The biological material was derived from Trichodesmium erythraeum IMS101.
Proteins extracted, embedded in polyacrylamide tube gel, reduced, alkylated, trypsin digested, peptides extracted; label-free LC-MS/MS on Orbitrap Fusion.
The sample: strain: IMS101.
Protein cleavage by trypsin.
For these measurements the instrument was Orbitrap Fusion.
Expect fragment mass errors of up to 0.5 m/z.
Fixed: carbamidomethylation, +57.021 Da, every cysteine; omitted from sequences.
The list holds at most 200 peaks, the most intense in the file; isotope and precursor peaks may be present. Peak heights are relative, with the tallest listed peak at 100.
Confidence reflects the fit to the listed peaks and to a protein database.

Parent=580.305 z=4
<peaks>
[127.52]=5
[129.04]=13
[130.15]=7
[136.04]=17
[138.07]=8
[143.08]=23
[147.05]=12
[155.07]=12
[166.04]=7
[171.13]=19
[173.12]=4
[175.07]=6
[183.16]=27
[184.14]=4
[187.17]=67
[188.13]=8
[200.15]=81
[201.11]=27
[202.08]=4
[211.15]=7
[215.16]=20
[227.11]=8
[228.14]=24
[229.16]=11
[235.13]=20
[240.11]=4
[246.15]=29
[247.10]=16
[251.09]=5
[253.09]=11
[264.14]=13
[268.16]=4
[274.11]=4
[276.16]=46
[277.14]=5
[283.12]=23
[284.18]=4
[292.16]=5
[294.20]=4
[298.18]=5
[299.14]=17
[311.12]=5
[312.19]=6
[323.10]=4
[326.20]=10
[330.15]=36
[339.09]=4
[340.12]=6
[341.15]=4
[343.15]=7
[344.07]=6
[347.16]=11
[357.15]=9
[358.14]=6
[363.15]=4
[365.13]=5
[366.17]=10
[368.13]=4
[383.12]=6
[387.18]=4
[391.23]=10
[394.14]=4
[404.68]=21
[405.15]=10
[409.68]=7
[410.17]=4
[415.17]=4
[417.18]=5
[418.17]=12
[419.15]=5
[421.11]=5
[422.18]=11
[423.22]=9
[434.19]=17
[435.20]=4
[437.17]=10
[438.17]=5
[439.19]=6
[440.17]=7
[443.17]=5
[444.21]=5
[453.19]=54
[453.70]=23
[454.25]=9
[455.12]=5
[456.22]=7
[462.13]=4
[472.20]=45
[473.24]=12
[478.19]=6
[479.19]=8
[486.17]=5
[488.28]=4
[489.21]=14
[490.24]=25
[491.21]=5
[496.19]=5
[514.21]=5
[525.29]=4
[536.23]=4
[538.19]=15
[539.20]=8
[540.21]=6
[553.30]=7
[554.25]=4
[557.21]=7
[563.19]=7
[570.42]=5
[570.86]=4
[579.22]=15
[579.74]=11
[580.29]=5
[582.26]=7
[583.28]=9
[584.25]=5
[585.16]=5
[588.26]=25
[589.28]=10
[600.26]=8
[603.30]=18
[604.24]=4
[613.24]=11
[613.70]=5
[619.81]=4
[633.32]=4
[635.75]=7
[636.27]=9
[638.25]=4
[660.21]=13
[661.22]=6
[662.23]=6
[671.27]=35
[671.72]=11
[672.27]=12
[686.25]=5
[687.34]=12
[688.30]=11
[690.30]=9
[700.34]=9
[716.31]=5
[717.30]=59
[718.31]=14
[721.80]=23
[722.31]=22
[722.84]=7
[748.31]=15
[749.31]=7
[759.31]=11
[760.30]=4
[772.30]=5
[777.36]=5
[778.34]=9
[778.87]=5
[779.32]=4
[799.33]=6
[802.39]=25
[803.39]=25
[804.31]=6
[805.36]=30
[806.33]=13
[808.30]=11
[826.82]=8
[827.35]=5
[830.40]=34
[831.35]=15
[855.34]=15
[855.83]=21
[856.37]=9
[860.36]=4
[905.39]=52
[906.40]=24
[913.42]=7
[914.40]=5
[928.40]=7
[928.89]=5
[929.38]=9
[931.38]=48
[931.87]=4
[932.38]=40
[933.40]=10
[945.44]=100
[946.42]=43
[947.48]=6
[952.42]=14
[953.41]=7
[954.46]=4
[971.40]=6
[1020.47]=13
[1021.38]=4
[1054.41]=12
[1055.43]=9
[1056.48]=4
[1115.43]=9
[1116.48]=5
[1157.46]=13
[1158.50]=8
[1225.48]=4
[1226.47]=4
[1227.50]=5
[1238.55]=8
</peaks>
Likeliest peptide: VAQYFGPITALHDPHAQPEVK [firm]
Modifications: none | Formula: C107H160N28O30 | Cleavages seen: 16 of 20 | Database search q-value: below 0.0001 | Protein: AMP-dependent synthetase and ligase (Tery_1829, Q114I9) | Location: 43-63 | Measured neutral mass: 2317.191 Da
Peak annotations: [(147.05, "y1"), (246.15, "y2"), (472.20, "y4"), (600.26, "y5"), (671.27, "y6"), (808.30, "y7"), (905.39, "y8"), (453.19, "y8++"), (1020.47, "y9"), (1157.46, "y10"), (721.80, "y13++"), (778.34, "y14++"), (826.82, "y15++"), (855.34, "y16++"), (171.13, "b2"), (299.14, "b3"), (462.13, "b4"), (129.04, "y1-H2O"), (228.14, "y2-H2O"), (357.15, "y3-H2O"), (583.28, "y5-NH3"), (143.08, "a2"), (136.04, "imm(Y)"), (473.24, "y4 M+1"), (906.40, "y8 M+1"), (1021.38, "y9 M+1"), (1158.50, "y10 M+1")]